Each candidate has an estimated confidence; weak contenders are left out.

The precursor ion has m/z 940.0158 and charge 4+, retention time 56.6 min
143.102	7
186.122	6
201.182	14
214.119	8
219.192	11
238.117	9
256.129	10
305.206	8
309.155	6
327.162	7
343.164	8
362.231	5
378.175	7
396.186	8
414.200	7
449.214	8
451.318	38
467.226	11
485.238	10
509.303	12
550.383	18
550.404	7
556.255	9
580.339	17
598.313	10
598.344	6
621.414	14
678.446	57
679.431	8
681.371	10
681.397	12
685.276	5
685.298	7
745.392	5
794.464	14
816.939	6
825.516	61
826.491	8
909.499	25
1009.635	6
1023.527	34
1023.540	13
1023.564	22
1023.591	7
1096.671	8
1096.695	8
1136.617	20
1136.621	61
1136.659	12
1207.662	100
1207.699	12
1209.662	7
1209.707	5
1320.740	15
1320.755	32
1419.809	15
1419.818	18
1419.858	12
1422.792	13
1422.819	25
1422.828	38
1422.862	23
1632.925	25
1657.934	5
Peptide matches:
- [+304.2054]-GFATIDNLALVNVEGTGMAGVPGTASAIFGAVK[+304.2054]: 0.99
PTMs: an iTRAQ 8-plex tag on the N-terminus and an iTRAQ 8-plex tag on K33 | Calculated monoisotopic mass: 3756.0382 Da | Precursor error: -1.1 ppm | Matched intensity: 57% | Backbone bonds with an ion: 18 of 32 | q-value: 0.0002 | Measured neutral mass: 3756.034 Da | Order taken from the database: T4-I5, N12-V13, E14-V21, P22-A25, A27-I28, G30-A31
Annotated peaks:
- y1, 451.318
- y2, 550.383
- y4, 678.446
- y5, 825.516
- y7, 1009.635
- y8, 1096.671
- y12, 1422.828
- b1, 362.231
- b2, 509.303
- b3, 580.339
- b5, 794.464
- b6, 909.499
- b7, 1023.540
- b8, 1136.621
- b9, 1207.662
- b10, 1320.740
- b11, 1419.818
- b13, 1632.925
- internal-VN-CO, 186.122
- internal-VN, 214.119
- internal-PGT-H2O, 238.117
- internal-PGT, 256.129
- internal-IDN, 343.164
- internal-DNLA, 414.200
- internal-PGTASA, 485.238

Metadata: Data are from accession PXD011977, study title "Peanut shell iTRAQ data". The biological source of the sample is Arachis hypogaea. Sample details: run type: fraction series; material: shell; extract: high-pH reversed-phase peptide fraction; itraq channels: mixed treatment conditions. Proteins were proteolysed with trypsin. Mass spectrometer: TripleTOF 5600.